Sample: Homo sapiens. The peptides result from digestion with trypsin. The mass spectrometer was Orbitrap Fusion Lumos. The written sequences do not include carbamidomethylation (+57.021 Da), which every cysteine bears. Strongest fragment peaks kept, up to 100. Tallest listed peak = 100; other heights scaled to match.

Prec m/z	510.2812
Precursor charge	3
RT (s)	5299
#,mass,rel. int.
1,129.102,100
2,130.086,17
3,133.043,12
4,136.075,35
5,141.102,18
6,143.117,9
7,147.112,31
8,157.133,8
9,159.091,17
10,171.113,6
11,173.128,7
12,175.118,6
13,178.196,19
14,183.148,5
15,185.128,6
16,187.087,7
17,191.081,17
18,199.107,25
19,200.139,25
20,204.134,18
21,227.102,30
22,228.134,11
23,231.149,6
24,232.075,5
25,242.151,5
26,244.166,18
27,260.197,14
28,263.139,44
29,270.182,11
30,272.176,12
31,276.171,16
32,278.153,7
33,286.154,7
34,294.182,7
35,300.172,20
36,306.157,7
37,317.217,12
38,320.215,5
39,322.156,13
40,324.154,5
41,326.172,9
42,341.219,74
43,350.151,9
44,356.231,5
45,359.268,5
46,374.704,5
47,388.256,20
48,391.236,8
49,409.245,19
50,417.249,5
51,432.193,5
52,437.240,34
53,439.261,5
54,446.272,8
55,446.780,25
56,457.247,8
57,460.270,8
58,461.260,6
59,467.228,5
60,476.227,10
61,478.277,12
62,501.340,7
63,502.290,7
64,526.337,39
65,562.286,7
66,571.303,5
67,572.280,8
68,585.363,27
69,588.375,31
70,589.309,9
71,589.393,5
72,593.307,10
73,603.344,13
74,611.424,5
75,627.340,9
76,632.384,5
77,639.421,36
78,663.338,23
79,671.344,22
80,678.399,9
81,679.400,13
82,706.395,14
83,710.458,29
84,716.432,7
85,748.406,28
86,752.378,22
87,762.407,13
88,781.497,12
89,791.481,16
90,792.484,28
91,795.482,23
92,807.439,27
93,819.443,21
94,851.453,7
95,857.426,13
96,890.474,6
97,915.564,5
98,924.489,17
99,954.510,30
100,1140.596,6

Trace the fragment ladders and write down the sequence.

Precursor m/z 510.2812 at 3+ works out to 1527.822 Da neutral mass.

The y series is read from the C-terminus and starts from water plus a proton (19.018):
y1 147.112: +128.094 = K
y2 244.166: +97.054 = P
y3 341.219: +97.053 = P
y4 478.277: +137.058 = H
y5 593.307: +115.030 = D
y6 706.395: +113.088 = L/I
y7 807.439: +101.044 = T
y8 954.510: +147.071 = F
y9 1140.596: +186.086 = W
MH+ - last y ion: 388.23 = an open gap

These steps get as far as [gap 388.23]WFTLDHPPK, leaving the gaps open. L is written for L/I.

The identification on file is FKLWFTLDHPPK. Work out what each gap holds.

- FKL: calculated 388.247, observed 388.23
Peptide mass: 1527.824 Da (calculated).

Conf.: confident
Fragment assignments:
y1+ +K 147.112
y2+ +P 244.166
y3+ +P 341.219
y3++ 171.113
y4+ +H 478.277
y5+ +D 593.307
y6+ +L 706.395
y7+ +T 807.439
y8+ +F 954.510
y9+ +W 1140.596
y10++ +L 627.340
y11+++ +K 461.260
b2+ +FK 276.171
y1-H2O+ 129.102
y1-NH3+ 130.086
y4-H2O+ 460.270
y9-NH3++ 562.286
immonium W 159.091
Likely co-fragmented peptide: KGGLIGLAACSIALGK (3+, m/z 510.30): y2+ 204.134, y3+ 317.217, b4+ 356.231, y4+ 388.256, y5+ 501.340, b6+ 526.337, y6+ 588.375, b7+ 639.421, b8+ 710.458, y7+ 748.406, b9+ 781.497, y8+ 819.443, y9+ 890.474